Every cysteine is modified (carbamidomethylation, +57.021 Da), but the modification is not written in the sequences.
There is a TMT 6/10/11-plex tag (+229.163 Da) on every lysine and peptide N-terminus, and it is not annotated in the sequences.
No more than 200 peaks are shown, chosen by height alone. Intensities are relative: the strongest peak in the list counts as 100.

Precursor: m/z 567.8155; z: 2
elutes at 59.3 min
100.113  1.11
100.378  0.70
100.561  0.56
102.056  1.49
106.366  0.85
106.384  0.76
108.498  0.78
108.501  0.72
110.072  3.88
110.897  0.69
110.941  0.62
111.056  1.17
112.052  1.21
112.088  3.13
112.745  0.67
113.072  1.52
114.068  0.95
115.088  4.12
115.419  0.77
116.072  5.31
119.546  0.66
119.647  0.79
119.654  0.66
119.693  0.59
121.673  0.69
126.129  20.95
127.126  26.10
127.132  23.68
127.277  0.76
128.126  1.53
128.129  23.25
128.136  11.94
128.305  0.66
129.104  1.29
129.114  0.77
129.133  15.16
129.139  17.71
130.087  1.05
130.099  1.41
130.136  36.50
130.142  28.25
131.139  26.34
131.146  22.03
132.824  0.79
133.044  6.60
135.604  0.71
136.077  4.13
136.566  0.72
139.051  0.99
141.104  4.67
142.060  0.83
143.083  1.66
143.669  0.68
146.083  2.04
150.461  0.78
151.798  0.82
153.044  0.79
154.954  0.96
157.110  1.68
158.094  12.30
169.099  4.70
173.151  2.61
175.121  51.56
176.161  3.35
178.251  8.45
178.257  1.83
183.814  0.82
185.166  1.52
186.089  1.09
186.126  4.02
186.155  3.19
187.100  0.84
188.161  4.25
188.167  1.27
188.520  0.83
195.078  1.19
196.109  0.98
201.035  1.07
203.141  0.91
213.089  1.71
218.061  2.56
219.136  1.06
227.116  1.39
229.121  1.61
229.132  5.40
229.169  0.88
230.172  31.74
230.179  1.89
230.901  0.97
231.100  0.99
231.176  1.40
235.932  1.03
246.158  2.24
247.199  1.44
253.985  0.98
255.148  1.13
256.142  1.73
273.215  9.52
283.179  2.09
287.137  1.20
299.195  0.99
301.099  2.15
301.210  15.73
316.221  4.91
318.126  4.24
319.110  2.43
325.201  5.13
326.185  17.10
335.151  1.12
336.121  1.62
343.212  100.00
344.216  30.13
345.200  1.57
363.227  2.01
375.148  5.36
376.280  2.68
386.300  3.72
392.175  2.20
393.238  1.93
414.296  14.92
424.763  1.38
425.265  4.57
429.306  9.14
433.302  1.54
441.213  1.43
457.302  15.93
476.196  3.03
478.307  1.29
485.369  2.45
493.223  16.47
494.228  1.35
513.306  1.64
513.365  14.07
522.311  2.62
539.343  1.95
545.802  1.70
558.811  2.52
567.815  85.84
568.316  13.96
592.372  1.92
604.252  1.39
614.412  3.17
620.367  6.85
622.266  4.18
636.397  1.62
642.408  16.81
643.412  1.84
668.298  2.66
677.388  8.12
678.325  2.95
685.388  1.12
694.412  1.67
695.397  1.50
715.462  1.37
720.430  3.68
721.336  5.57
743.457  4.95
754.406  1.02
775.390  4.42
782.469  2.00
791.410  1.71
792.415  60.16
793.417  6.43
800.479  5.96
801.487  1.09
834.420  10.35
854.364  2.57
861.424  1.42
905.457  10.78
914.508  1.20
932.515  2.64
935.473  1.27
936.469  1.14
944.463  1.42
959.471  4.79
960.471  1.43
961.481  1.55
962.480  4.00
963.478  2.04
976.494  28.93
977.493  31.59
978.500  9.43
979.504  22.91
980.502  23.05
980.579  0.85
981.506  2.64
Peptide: ALVETGCR (confident)
PTMs: only the fixed ones | Chemical formula: C44[13C]4H84N13[15N]O15S | Calculated mass: 1133.6066 Da | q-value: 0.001 | Precursor neutral mass: 1133.616 Da
Fragment matches:
p(2+)	567.815
y1	175.121
reporter	130.136
intact tag	230.172
reporter	130.142
reporter	131.139
reporter	127.126
reporter	127.132
reporter	128.129
reporter	131.146
reporter	126.129
reporter	129.139
b4	642.408
y4	493.223
b1	301.210
reporter	129.133
b2	414.296
b3	513.365
p(2+) 13C	568.316
y1-NH3	158.094
reporter	128.136
y7	834.420
a1	273.215
Imm-C(cam)	133.044
b6	800.479
y6	721.336
y3-NH3	375.148
b5	743.457
y2-NH3	318.126
y5	622.266
a2	386.300
a4	614.412
Imm-R-NH3	112.088
y4-NH3	476.196
p-H2O(2+)	558.811
a3	485.369
internal-TGC	319.110
y3	392.175
internal-TGC-H2O	301.099
b6-H2O	782.469
b4 13C	643.412
y1-H2O	157.110
reporter	128.126
Imm-E	102.056
y5-H2O	604.252
a5	715.462
y4 13C	494.228
y2	335.151
b6 13C	801.487
Imm-R	129.114

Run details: Organism: Desulfitobacterium hafniense DCB-2. Conditions of this sample: strain: DCB-2; material: cells; extract: OFF-Gel peptide fraction; fraction: 08. Protein digestion was performed with trypsin. Mass spectrometer Orbitrap Fusion Lumos, fragmentation HCD.